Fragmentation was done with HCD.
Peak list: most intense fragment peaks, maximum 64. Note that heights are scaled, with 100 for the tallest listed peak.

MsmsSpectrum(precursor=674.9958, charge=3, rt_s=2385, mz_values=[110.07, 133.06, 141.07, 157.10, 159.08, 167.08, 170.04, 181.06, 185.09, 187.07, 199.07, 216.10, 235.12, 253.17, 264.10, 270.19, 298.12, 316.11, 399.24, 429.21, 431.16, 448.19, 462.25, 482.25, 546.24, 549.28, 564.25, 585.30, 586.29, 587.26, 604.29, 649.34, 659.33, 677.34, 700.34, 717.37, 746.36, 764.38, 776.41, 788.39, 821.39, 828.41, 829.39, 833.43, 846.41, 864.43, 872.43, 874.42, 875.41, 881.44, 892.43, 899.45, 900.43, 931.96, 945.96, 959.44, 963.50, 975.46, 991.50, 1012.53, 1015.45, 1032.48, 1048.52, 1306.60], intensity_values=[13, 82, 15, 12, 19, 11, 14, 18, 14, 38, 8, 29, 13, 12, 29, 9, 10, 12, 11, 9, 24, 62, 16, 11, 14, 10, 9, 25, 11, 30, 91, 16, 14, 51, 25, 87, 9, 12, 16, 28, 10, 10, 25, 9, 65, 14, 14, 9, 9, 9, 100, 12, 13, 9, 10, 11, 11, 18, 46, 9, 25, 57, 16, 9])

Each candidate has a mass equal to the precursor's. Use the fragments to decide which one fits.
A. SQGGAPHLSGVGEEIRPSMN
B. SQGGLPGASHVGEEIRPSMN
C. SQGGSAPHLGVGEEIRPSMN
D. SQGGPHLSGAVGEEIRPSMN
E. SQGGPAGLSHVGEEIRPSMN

SQGGPHLSGAVGEEIRPSMN, listed as D. The counts of b and y ions that match are 15 for A, 15 for B, 15 for C, 18 for D and 15 for E.

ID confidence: near certain
Labelled peaks:
892.43,b10
604.29,y5
717.37,y6
133.06,y1
846.41,y7
448.19,y4
1032.48,y9
677.34,b7
991.50,b11
187.07,internal-GE
587.26,y5-NH3
216.10,b2
264.10,y2
788.39,b16²⁺
700.34,y6-NH3
1015.45,y9-NH3
829.39,y7-NH3
431.16,y4-NH3
159.08,internal-GE-CO
975.46,y8
649.34,a7
1048.52,b12
185.09,internal-PS
864.43,a10
659.33,b7-H2O
546.24,b6-H2O
110.07,imm(H)
235.12,internal-PH
316.11,internal-GEE
157.10,internal-VG
167.08,internal-PS-H2O
963.50,a11
399.24,internal-EIR
945.96,b19²⁺
821.39,b9
828.41,y7-H2O
746.36,b8-H2O
270.19,internal-IR
564.25,b6
1306.60,b14
874.42,b10-H2O
199.07,b2-NH3